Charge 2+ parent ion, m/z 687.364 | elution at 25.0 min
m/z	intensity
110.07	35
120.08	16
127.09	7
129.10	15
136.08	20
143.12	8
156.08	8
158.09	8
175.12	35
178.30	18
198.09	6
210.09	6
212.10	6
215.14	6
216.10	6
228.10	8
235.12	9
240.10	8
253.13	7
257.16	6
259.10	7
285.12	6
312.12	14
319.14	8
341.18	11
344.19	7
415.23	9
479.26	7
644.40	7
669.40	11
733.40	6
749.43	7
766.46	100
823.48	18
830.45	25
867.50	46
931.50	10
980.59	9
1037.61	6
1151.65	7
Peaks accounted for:
* 158.09 = y1-NH3
* 175.12 = y1
* 198.09 = b3-H2O
* 216.10 = b3
* 669.40 = y6-CH4SO
* 733.40 = y6
* 766.46 = y7-CH4SO
* 830.45 = y7
* 867.50 = y8-CH4SO
* 931.50 = y8
* 980.59 = y9-CH4SO
* 1037.61 = y10-CH4SO
* 1151.65 = y12-CH4SO
Possible identities:
  ASGGGITPGM[+15.9949]QLIR	80%
  ASGGGITP[+15.9949]GMQLIR	5%
Protein: FAD-binding FR-type domain-containing protein (O3P69_005147, A0AAW0UE41)
Position in protein: 621-634
Organism: Scylla paramamosain
Measured neutral mass: 1372.713 Da

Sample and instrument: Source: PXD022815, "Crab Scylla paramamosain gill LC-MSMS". Material from Scylla paramamosain was analysed. Protease used: trypsin. Setup: Orbitrap Fusion Lumos, HCD.